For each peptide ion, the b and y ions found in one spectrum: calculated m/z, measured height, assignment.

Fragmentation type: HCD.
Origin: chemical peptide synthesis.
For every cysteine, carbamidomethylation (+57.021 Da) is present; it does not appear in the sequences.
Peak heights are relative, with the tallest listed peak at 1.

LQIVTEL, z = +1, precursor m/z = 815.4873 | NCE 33
242.150: 1.000 [b2];
261.145: 0.050 [y2];
355.234: 0.950 [b3];
362.192: 0.090 [y3];
454.302: 0.200 [b4];
461.261: 0.060 [y4];
555.350: 0.080 [b5];
574.345: 0.050 [y5];
684.393: 0.060 [b6]

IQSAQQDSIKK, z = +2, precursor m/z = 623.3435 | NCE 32
147.113: 0.130 [y1];
242.150: 0.320 [b2];
275.208: 0.110 [y2];
329.182: 0.090 [b3];
475.324: 0.130 [y4];
566.801: 0.050 [y10++];
590.351: 0.090 [y5];
718.409: 0.100 [y6];
846.468: 0.130 [y7];
917.505: 0.180 [y8];
1004.537: 1.000 [y9];
1132.596: 0.060 [y10]

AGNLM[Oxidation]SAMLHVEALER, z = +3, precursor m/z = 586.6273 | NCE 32
129.066: 0.290 [b2];
175.119: 0.300 [y1];
243.109: 0.820 [b3];
304.162: 0.060 [y2];
356.193: 0.130 [b4];
417.246: 0.070 [y3];
427.230: 0.550 [y7++];
483.772: 0.230 [y8++];
488.283: 0.250 [y4];
503.228: 0.060 [b5];
521.744: 0.010 [b10++];
549.292: 0.240 [y9++];
584.811: 0.240 [y10++];
617.325: 0.650 [y5];
628.327: 1.000 [y11++];
701.844: 0.760 [y12++];
716.394: 0.720 [y6];
758.387: 0.200 [y13++];
815.408: 0.050 [y14++];
843.919: 0.030 [y15++];
853.453: 0.690 [y7];
966.537: 0.280 [y8];
1097.577: 0.120 [y9];
1168.614: 0.050 [y10];
1255.646: 0.090 [y11]

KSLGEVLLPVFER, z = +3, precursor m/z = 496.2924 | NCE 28
175.119: 0.040 [y1];
304.162: 0.010 [y2];
324.179: 0.730 [y5++];
364.221: 0.050 [b7++];
380.721: 0.060 [y6++];
420.763: 0.010 [b8++];
451.230: 0.180 [y3];
515.282: 0.040 [b5];
550.298: 0.110 [y4];
614.351: 0.270 [b6];
647.351: 1.000 [y5];
727.435: 0.580 [b7];
760.435: 0.060 [y6];
840.519: 0.200 [b8]

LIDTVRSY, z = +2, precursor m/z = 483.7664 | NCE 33
182.081: 0.140 [y1];
227.175: 0.070 [b2];
269.113: 0.030 [y2];
342.202: 0.010 [b3];
425.214: 0.030 [y3];
524.283: 0.040 [y4];
625.330: 0.240 [y5];
740.357: 1.000 [y6];
853.441: 0.140 [y7]

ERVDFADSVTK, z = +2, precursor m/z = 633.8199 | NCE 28
147.113: 0.410 [y1];
248.160: 1.000 [y2];
286.151: 0.050 [b2];
347.229: 0.080 [y3];
359.680: 0.020 [b6++];
417.193: 0.050 [b7++];
434.261: 0.590 [y4];
460.709: 0.130 [b8++];
500.246: 0.270 [b4];
549.288: 0.070 [y5];
560.767: 0.260 [b10++];
569.299: 0.480 [y10++];
620.325: 0.060 [y6];
647.315: 0.070 [b5];
718.352: 0.100 [b6];
767.393: 0.210 [y7];
833.379: 0.800 [b7];
882.420: 0.060 [y8];
920.411: 0.460 [b8];
981.489: 0.090 [y9];
1019.479: 0.670 [b9];
1120.527: 0.330 [b10]

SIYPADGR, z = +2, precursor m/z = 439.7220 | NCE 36
175.119: 0.090 [y1];
201.123: 0.230 [b2];
232.140: 1.000 [y2];
258.132: 0.450 [y5++];
347.167: 0.130 [y3];
418.204: 0.270 [y4];
515.257: 0.900 [y5];
678.321: 0.350 [y6]

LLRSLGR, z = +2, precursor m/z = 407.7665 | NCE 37
175.119: 0.679 [y1];
227.175: 0.222 [b2];
232.140: 0.173 [y2];
294.682: 0.198 [y5++];
345.224: 0.185 [y3];
351.224: 0.185 [y6++];
383.277: 0.222 [b3];
432.257: 1.000 [y4];
470.309: 0.185 [b4];
583.393: 0.111 [b5];
640.414: 0.271 [b6]